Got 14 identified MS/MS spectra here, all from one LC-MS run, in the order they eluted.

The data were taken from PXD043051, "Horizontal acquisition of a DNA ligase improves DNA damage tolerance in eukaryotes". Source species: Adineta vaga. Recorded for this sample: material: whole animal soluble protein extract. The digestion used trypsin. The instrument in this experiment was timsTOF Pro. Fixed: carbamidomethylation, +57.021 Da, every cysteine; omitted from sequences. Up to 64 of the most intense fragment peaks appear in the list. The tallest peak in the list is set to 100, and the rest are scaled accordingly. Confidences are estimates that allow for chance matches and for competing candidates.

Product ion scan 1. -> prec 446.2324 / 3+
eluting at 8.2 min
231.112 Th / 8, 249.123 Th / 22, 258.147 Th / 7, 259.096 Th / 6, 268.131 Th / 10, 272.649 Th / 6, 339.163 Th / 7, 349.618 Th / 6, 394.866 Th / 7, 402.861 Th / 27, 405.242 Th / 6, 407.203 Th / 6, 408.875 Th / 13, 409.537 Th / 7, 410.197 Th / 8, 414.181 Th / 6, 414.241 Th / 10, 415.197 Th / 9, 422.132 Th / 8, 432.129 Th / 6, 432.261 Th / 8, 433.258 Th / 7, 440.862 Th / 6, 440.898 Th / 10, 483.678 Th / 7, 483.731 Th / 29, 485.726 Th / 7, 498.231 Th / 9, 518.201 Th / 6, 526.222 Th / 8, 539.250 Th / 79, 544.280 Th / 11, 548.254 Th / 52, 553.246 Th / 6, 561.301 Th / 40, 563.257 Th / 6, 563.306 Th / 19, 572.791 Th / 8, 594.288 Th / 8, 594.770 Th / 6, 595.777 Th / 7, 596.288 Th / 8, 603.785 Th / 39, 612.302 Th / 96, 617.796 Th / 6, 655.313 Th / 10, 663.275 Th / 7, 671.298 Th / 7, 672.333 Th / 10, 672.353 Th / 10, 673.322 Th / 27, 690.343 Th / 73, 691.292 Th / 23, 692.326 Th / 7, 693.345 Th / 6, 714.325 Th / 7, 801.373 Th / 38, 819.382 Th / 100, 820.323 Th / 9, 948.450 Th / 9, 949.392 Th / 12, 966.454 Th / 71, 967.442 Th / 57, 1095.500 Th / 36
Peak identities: 432.26 y3, 561.30 y4, 690.34 y5, 819.38 y6, 410.20 y6²⁺, 966.45 y7, 483.73 y7²⁺, 1095.50 y8, 548.25 y8²⁺, 612.30 y9²⁺, 258.15 y2-H2O, 414.24 y3-H2O, 544.28 y4-NH3, 672.33 y5-H2O, 673.32 y5-NH3, 801.37 y6-H2O, 948.45 y7-H2O, 539.25 y8-H2O²⁺, 603.79 y9-NH3²⁺, 415.20 internal-EER
Match: LKEFEEEREK (99%)
Elemental formula: C58H93N15O21

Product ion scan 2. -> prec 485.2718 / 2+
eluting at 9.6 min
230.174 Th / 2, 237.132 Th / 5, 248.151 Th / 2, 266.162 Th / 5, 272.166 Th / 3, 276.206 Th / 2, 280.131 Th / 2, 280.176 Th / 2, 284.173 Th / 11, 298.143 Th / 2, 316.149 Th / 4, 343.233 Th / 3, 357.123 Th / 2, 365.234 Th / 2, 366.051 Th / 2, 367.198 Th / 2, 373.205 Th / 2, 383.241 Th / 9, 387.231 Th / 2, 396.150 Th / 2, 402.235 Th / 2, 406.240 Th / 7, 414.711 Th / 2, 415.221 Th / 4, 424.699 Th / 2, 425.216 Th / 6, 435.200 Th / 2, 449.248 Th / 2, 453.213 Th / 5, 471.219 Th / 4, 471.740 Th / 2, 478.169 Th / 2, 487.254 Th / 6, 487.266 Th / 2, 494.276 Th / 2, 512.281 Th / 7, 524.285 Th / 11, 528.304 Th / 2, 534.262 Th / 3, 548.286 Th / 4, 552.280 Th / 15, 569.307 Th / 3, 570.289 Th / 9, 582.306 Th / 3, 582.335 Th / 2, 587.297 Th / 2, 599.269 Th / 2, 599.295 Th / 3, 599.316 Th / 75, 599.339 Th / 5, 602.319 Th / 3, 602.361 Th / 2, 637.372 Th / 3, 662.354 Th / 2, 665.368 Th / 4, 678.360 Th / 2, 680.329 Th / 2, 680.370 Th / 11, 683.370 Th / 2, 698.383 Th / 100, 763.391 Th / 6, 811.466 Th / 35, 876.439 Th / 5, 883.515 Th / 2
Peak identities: 284.17 y2, 383.24 y3, 512.28 y4, 599.32 y5, 698.38 y6, 811.47 y7, 406.24 y7²⁺, 272.17 b3, 587.30 b6, 266.16 y2-H2O, 494.28 y4-H2O, 680.37 y6-H2O, 316.15 internal-VSE, 415.22 internal-VSEV, 453.21 internal-SEVH
Match: SAIVSEVHK (99%)
Elemental formula: C42H72N12O14

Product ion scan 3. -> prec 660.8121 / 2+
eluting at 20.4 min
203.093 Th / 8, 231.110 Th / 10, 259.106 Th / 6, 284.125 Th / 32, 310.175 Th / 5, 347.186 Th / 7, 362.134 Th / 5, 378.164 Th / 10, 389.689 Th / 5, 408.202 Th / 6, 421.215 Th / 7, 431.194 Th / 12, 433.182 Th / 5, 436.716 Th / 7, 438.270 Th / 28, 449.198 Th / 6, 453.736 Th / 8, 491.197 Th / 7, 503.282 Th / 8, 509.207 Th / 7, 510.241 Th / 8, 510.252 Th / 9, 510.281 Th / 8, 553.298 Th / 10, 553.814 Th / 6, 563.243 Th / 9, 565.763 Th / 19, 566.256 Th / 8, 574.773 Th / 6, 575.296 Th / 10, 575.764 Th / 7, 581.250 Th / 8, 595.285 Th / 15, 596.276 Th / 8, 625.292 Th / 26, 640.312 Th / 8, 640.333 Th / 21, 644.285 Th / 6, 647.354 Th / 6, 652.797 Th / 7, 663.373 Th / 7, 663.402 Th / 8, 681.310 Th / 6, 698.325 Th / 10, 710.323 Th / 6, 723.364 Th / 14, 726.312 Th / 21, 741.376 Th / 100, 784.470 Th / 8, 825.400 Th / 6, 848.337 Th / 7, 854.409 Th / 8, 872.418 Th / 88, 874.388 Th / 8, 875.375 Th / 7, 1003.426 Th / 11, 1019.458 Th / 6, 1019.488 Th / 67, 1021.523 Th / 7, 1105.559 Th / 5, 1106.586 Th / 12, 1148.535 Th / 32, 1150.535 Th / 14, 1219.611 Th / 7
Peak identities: 310.18 y2, 438.27 y3, 553.30 y4, 640.33 y5, 741.38 y6, 872.42 y7, 436.72 y7²⁺, 1019.49 y8, 510.25 y8²⁺, 1148.54 y9, 574.77 y9²⁺, 625.29 y10²⁺, 449.20 b4, 723.36 y6-H2O, 854.41 y7-H2O, 565.76 y9-H2O²⁺, 566.26 y9-NH3²⁺, 284.13 b3-H2O, 431.19 b4-H2O, 378.16 internal-TEF, 509.21 internal-TEFM
Match: ATEFMTSDKYK (99%)
Elemental formula: C58H89N13O20S

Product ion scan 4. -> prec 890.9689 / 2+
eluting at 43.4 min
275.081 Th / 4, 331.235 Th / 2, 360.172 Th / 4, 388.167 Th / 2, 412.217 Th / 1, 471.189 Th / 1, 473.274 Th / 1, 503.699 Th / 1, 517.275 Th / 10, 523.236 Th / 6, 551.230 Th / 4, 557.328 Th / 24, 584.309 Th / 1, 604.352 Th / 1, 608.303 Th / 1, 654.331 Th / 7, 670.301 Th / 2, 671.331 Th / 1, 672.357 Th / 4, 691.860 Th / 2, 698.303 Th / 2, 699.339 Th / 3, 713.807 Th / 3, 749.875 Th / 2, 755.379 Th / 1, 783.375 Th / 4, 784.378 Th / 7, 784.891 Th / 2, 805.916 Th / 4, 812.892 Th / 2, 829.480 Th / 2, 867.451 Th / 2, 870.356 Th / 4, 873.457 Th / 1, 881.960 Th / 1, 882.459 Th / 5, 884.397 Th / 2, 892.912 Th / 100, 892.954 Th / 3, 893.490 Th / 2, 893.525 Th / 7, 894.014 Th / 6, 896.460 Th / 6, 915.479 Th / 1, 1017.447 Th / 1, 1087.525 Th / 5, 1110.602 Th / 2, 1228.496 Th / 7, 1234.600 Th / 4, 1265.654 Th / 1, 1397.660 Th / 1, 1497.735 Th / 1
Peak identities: 517.28 y5, 654.33 y6, 783.38 y7, 896.46 y8, 1110.60 y10, 691.86 y13²⁺, 1497.74 y14, 805.92 y15²⁺, 584.31 b6, 671.33 b7, 867.45 b9-H2O, 672.36 b13-H2O²⁺, 881.96 precursor-H2O²⁺, 882.46 precursor-NH3²⁺
Match: GLIDGQSTIIEHPTSGR (99%)
Elemental formula: C75H125N23O27

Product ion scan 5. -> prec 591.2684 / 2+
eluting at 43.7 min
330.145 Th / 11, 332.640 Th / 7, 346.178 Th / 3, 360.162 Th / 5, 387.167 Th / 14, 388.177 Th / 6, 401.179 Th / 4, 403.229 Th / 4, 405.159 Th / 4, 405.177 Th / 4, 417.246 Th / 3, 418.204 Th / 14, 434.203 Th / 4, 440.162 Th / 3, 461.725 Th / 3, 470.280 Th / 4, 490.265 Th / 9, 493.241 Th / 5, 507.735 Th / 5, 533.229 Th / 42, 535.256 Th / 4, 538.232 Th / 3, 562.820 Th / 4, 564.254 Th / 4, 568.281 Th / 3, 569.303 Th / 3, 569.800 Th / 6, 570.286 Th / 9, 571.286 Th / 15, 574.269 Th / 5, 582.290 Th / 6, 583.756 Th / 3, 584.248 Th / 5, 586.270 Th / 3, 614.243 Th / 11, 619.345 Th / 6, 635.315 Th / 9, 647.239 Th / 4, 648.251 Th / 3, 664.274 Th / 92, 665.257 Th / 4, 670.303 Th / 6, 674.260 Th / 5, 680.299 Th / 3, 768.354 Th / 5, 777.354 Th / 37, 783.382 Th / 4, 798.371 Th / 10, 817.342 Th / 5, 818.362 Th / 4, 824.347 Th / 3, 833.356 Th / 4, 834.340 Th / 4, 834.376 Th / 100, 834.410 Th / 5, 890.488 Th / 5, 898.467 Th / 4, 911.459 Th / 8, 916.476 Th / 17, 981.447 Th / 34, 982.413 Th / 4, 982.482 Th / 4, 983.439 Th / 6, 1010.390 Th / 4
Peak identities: 418.20 y3, 533.23 y4, 664.27 y5, 332.64 y5²⁺, 777.35 y6, 834.38 y7, 981.45 y8, 405.18 b4, 401.18 y3-NH3, 647.24 y5-NH3, 817.34 y7-NH3, 330.15 b3-H2O, 387.17 b4-H2O
Match: EAFGLMDQDR (99%)
Elemental formula: C49H76N14O18S

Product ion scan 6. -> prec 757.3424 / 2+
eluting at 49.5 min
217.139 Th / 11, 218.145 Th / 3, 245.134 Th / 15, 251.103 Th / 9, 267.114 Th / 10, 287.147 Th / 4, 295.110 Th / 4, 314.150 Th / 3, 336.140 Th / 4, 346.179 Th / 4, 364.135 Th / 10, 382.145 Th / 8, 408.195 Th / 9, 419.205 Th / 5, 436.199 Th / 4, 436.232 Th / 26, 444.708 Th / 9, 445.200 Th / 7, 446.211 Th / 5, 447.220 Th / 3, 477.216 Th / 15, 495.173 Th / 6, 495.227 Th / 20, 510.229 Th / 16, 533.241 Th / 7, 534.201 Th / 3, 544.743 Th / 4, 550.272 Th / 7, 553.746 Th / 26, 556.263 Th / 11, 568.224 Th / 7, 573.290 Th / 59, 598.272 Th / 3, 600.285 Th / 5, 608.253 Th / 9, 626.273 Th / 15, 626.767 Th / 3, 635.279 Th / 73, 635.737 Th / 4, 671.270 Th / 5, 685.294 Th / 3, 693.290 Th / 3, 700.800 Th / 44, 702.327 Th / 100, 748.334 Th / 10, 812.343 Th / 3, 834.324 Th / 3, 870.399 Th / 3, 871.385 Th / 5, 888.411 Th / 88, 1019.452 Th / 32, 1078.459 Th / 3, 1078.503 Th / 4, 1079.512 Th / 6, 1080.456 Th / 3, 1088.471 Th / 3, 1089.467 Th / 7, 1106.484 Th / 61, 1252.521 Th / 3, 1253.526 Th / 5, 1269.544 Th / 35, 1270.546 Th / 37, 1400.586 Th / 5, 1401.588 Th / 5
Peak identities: 436.23 y3, 573.29 y4, 702.33 y5, 888.41 y6, 444.71 y6²⁺, 1019.45 y7, 510.23 y7²⁺, 1106.48 y8, 553.75 y8²⁺, 1269.54 y9, 635.28 y9²⁺, 1400.59 y10, 700.80 y10²⁺, 245.13 b2, 408.20 b3, 495.23 b4, 626.27 b5, 812.34 b6, 1078.46 b8, 419.21 y3-NH3, 556.26 y4-NH3, 870.40 y6-H2O, 871.39 y6-NH3, 436.20 y6-NH3²⁺, 1088.47 y8-H2O, 1089.47 y8-NH3, 544.74 y8-H2O²⁺, 1252.52 y9-NH3, 626.77 y9-NH3²⁺, 477.22 b4-H2O, 608.25 b5-H2O, 217.14 a2, 598.27 a5, 748.33 precursor-H2O²⁺, 251.10 internal-YS, 267.11 internal-MY-CO, 295.11 internal-MY, 364.14 internal-MYS-H2O, 382.15 internal-MYS, 534.20 internal-SMWE, 568.22 internal-YSMW, 218.15 a2 iso1, 1253.53 y9-NH3 iso1, 1270.55 y9 iso1, 1401.59 y10 iso1
Match: IMYSMWEHNFR (99%)
Elemental formula: C69H96N18O17S2

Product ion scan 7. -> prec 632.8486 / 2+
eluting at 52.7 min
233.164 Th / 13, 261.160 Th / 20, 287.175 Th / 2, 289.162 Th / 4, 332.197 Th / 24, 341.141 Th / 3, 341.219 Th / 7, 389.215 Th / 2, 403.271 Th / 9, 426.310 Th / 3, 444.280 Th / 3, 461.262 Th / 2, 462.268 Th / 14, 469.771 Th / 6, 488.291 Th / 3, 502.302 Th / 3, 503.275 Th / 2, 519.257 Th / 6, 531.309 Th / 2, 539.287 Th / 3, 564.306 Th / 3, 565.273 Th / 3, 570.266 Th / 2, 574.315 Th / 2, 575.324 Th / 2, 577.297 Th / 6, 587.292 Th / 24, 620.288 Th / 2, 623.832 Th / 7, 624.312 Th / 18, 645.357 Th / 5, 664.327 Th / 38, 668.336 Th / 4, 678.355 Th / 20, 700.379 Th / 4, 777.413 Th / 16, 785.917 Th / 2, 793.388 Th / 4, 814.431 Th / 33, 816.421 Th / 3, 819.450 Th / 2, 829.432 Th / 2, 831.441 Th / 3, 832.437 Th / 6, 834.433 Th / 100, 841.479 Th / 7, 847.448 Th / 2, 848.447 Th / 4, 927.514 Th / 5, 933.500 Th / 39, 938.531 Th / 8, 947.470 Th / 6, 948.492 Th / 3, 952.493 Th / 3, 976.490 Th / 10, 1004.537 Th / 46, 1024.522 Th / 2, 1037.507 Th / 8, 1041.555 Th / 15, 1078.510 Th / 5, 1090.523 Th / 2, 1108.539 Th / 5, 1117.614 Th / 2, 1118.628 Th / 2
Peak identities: 462.27 y4, 577.30 y5, 664.33 y6, 777.41 y7, 834.43 y8, 933.50 y9, 1004.54 y10, 1117.61 y11, 261.16 b2, 332.20 b3, 488.29 b5, 816.42 y8-H2O, 233.16 a2, 341.22 internal-LAVG
Match: FLAVGLSDSTVR (99%)
Elemental formula: C56H93N15O18
Apparently also in the isolation window: RAPFDLFENR (2+, m/z 632.83): 289.16 y2, 565.27 y4, 587.29 b5, 678.36 y5, 700.38 b6, 793.39 y6, 847.45 b7, 976.49 b8, 1037.51 y8, 1108.54 y9

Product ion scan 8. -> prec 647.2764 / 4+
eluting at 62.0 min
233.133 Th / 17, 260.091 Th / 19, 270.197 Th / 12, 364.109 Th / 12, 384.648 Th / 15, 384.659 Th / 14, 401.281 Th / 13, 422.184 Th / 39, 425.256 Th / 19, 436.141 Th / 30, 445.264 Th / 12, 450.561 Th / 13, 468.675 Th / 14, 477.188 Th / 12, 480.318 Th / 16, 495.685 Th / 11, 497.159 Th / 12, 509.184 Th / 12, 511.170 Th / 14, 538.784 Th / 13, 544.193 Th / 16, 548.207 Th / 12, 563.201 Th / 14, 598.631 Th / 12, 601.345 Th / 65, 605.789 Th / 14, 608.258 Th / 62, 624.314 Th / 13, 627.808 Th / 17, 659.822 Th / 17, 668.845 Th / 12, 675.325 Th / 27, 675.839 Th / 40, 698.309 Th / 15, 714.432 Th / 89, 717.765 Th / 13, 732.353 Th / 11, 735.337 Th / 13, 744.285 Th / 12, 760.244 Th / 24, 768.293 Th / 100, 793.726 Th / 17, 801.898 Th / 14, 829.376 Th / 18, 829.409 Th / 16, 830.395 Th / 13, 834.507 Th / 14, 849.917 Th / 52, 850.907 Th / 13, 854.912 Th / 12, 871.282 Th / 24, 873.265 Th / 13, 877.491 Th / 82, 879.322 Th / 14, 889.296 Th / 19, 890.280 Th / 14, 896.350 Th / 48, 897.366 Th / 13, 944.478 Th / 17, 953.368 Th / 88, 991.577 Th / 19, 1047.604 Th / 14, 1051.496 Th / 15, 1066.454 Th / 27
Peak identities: 829.38 y7, 675.33 y11²⁺, 450.56 y11³⁺, 732.35 y12²⁺, 760.24 b6, 889.30 b7, 871.28 b7-H2O, 436.14 b7-H2O²⁺
Match: CSHCQSEFSNPYFLAMHIDDK (90%)
Elemental formula: C111H160N30O36S3

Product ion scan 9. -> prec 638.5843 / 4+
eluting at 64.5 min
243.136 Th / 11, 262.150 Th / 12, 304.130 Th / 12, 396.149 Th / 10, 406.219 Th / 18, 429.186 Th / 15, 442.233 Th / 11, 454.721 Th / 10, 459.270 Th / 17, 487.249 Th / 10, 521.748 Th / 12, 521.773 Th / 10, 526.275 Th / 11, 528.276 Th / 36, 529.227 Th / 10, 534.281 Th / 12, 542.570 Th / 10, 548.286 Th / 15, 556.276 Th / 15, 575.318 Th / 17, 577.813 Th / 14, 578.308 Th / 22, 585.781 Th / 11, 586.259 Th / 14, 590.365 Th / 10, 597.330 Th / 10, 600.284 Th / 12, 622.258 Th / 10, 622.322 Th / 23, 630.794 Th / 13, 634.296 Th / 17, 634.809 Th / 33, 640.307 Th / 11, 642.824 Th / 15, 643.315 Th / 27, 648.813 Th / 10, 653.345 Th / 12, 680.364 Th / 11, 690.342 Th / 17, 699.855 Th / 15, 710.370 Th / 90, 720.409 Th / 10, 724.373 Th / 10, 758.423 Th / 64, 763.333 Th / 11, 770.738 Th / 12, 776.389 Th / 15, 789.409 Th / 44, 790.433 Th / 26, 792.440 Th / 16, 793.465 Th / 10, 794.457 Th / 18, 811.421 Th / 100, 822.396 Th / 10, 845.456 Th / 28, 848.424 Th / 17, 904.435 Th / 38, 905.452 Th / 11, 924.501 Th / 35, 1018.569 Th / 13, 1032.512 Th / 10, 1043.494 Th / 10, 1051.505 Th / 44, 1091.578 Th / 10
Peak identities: 459.27 y4, 653.35 y6, 710.37 y7, 811.42 y8, 406.22 y8²⁺, 924.50 y9, 528.28 y10²⁺, 577.81 y11²⁺, 243.14 b2, 622.32 b5, 642.82 b11²⁺, 548.29 b9-H2O²⁺, 634.30 b11-NH3²⁺
Match: IEEHIKFDTGNIVMITGGHNLGR (90%)
Elemental formula: C111H179N33O34S

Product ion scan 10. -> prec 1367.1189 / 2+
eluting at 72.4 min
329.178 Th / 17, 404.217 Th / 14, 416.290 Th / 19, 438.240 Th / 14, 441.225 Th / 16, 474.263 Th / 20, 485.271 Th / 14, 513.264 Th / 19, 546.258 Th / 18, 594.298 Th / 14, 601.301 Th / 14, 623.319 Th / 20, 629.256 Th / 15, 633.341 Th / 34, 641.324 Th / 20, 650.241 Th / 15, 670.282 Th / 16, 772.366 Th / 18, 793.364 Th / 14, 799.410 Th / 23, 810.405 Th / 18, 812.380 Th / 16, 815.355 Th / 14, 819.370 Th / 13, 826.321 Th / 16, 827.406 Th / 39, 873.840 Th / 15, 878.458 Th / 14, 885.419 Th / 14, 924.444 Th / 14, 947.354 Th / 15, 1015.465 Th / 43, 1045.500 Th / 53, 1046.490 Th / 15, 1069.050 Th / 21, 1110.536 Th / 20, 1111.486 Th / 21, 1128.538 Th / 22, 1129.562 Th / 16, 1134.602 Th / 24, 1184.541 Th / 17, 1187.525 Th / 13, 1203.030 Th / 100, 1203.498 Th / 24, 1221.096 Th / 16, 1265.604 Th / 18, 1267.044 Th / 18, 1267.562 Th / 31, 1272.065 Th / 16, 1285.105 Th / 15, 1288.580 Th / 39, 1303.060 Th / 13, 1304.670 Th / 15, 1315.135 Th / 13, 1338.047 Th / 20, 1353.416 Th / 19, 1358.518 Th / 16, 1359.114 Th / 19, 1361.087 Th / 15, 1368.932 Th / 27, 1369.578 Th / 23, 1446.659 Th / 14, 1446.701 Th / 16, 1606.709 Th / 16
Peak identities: 416.29 y4, 633.34 y6, 1045.50 y10, 1203.03 y22²⁺, 1267.04 y23²⁺, 329.18 b3, 513.26 b5, 641.32 b6, 827.41 b7, 1015.47 b9, 1128.54 b10, 1288.58 b11, 623.32 b6-H2O, 1110.54 b10-H2O, 485.27 a5, 799.41 a7
Match: SLQPSQWGMLCPSDTPEGEGCGLVK (90%)
Elemental formula: C115H181N31O40S3

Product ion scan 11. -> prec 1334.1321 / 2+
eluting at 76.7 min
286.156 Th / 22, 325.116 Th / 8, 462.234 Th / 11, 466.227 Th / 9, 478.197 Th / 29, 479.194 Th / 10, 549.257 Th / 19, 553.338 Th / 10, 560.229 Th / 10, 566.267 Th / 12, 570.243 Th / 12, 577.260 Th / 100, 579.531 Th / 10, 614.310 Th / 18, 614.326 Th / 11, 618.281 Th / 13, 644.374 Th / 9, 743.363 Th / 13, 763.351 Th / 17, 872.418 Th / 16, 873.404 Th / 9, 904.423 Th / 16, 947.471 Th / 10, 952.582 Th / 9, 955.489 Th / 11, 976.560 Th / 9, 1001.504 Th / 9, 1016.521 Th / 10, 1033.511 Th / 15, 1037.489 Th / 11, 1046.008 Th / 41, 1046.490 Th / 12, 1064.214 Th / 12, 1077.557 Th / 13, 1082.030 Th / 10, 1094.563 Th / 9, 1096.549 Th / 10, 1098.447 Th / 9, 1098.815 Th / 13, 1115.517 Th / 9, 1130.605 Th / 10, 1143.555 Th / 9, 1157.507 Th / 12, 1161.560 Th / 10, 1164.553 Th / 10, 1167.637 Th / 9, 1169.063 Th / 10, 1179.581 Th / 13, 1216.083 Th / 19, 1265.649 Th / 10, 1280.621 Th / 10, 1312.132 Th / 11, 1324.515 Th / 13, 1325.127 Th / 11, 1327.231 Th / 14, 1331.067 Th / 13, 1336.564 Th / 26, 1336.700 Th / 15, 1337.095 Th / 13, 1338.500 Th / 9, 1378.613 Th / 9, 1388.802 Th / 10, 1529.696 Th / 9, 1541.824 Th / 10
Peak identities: 614.33 y5, 743.36 y6, 872.42 y7, 1046.01 y18²⁺, 478.20 b4, 577.26 b5, 1016.52 b9, 1037.49 y18-NH3²⁺, 1179.58 y21-H2O²⁺, 560.23 b5-NH3, 1325.13 precursor-H2O²⁺, 553.34 internal-PTQLL
Match: YQADVPTQLLYTDGMVEENPEVR (90%)
Elemental formula: C116H179N29O41S

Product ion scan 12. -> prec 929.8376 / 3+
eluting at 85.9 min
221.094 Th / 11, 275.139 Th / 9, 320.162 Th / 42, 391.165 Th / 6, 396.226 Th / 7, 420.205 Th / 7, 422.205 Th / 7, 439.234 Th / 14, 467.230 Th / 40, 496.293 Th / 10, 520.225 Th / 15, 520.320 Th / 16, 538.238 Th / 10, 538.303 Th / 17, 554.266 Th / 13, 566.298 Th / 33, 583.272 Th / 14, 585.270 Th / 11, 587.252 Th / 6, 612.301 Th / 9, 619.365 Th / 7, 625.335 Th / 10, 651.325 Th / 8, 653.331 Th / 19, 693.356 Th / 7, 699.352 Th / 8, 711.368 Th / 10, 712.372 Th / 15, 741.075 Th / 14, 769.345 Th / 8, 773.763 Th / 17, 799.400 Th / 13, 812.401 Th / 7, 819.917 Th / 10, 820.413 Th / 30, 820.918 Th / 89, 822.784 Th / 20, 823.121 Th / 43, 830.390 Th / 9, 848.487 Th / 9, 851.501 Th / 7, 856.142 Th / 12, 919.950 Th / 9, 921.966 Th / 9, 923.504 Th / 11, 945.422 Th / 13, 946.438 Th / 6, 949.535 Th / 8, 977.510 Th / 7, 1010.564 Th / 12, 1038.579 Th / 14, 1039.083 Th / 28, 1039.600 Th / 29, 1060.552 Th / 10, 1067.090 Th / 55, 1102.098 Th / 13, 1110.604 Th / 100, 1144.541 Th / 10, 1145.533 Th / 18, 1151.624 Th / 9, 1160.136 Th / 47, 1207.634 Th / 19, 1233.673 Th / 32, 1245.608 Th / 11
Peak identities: 520.32 y10²⁺, 851.50 y16²⁺, 1038.58 y20²⁺, 1067.09 y21²⁺, 1110.60 y22²⁺, 1160.14 y23²⁺, 1233.67 y24²⁺, 822.78 y24³⁺, 221.09 b2, 769.35 b8, 1102.10 y22-NH3²⁺, 1151.62 y23-NH3²⁺, 823.12 y24³⁺ iso1, 1039.08 y20²⁺ iso1
Match: GYTFVSGGTDTHLALLDLRPLGLDGAK (90%)
Elemental formula: C125H199N33O39

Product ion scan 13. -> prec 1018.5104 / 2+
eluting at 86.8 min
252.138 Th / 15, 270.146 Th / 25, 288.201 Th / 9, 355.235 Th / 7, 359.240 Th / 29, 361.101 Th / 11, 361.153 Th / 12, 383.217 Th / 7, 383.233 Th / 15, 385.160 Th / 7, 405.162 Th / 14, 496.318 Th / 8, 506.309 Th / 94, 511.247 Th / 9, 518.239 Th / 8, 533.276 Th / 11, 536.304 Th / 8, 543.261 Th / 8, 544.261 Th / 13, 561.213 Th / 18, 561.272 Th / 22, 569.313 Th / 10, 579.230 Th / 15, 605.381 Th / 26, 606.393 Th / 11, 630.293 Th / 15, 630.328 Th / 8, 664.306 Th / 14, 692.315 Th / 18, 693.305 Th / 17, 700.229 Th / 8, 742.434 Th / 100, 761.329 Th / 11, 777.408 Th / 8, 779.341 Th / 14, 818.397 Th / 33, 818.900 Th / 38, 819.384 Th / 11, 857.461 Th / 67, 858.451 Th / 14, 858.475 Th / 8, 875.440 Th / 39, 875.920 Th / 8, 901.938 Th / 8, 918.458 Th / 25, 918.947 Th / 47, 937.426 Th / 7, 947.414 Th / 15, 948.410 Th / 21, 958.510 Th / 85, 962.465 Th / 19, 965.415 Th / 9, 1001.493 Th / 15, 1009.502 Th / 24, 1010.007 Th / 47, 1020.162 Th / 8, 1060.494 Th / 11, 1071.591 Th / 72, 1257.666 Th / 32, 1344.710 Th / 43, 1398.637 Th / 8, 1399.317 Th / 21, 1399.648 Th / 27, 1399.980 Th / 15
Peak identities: 288.20 y2, 359.24 y3, 506.31 y4, 605.38 y5, 742.43 y6, 857.46 y7, 958.51 y8, 1071.59 y9, 536.30 y9²⁺, 1257.67 y10, 1344.71 y11, 818.40 y13²⁺, 918.46 y15²⁺, 561.27 b5, 692.32 b6, 779.34 b7, 965.42 b8, 270.15 b3-H2O, 383.23 b4-H2O, 543.26 b5-H2O, 761.33 b7-H2O, 947.41 b8-H2O, 1060.49 b9-H2O, 533.28 a5, 937.43 a8, 1009.50 precursor-H2O²⁺, 1010.01 precursor-NH3²⁺, 361.15 internal-SLC, 405.16 internal-LCM, 518.24 internal-MSWL, 818.90 y13²⁺ iso1
Match: LSSLCMSWLTDHVFAIR (99%)
Elemental formula: C91H142N24O25S2

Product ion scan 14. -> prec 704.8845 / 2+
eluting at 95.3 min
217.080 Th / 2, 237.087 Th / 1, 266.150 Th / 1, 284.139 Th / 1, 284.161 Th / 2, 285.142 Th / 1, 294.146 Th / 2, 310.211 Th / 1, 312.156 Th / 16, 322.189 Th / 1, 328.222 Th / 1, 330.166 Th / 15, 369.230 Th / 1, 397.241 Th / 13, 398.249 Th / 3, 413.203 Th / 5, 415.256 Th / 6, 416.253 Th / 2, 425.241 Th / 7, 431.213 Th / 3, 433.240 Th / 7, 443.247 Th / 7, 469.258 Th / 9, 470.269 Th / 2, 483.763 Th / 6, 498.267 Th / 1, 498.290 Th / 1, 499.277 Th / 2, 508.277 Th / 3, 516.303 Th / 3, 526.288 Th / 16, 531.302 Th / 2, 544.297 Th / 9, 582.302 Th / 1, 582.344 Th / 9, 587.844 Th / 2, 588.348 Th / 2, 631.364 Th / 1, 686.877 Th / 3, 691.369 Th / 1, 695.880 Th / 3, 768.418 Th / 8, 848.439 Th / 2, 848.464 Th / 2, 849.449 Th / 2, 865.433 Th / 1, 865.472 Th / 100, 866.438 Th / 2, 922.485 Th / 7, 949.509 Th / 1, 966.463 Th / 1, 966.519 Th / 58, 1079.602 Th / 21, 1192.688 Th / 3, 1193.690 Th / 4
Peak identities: 322.19 y2, 469.26 y3, 582.34 y4, 768.42 y5, 865.47 y6, 433.24 y6²⁺, 966.52 y7, 483.76 y7²⁺, 1079.60 y8, 1192.69 y9, 217.08 b2, 330.17 b3, 443.25 b4, 544.30 b5, 848.44 y6-NH3, 531.30 y8-H2O²⁺, 587.84 y9-H2O²⁺, 631.36 y10-H2O²⁺, 312.16 b3-H2O, 425.24 b4-H2O, 526.29 b5-H2O, 415.26 a4, 516.30 a5, 695.88 precursor-H2O²⁺, 284.14 internal-PW, 310.21 internal-LIT-H2O, 328.22 internal-LIT, 588.35 y9-H2O²⁺ iso1, 1193.69 y9 iso1
Match: ESLITPWLFFR (99%)
Elemental formula: C70H101N15O16